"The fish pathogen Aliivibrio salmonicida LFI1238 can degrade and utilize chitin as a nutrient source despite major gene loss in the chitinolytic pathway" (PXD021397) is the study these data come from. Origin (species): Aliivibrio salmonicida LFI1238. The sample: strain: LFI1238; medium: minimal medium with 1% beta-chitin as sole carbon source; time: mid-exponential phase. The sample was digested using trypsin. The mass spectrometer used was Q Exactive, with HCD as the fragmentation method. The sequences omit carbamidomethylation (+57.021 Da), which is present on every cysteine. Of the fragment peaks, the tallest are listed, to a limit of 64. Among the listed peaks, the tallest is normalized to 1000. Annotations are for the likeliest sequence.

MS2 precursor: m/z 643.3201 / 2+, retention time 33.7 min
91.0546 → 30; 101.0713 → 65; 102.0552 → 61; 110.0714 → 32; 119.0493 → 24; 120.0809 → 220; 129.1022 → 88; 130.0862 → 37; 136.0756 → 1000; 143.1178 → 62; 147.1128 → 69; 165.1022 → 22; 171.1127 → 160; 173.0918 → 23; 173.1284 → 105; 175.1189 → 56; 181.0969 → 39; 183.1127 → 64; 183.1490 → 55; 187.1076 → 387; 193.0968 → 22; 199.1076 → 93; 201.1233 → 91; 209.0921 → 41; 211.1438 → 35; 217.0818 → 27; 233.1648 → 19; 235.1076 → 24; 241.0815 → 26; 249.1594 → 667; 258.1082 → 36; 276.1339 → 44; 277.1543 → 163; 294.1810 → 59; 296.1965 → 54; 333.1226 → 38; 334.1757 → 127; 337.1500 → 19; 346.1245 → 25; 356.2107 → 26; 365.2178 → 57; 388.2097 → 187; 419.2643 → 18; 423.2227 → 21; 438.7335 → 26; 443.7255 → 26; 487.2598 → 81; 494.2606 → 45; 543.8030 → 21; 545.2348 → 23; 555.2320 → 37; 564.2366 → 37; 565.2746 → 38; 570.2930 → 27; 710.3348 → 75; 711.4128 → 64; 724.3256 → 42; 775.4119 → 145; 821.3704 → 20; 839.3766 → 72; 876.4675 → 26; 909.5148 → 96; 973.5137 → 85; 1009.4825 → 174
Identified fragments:
| m/z | ion |
|---|---|
| 147.1128 | y(1) +K |
| 294.1810 | y(2) +F |
| 365.2178 | y(3) +A |
| 494.2606 | y(4) +E |
| 710.3348 | y(6) +SE |
| 839.3766 | y(7) +E |
| 1009.4825 | y(9) +GL |
| 277.1543 | b(2) +YL |
| 334.1757 | b(3) +G |
| 129.1022 | y(1)-H2O |
| 130.0862 | y(1)-NH3 |
| 821.3704 | y(7)-H2O |
| 249.1594 | a(2) |
| 143.1178 | LG-CO internal |
| 171.1127 | LG internal |
| 217.0818 | ES internal |
| 346.1245 | ESE internal |
| 102.0552 | Imm-E |
| 120.0809 | Imm-F |
| 136.0756 | Imm-Y |
Peptide: YLGLESEEAFK - 99%
Modified residues: none | Formula: C59H88N12O20 | Monoisotopic mass: 1284.6238 Da | Matched intensity: 57% | Bonds covered: 8 of 10 | Protein match: Thioredoxin reductase (trxB, B6ENM9) | Position in protein: 119-129 | Taxon: Aliivibrio salmonicida | Precursor neutral mass: 1284.626 Da | Residues the ladder does not order: Y1-L2, S6-E7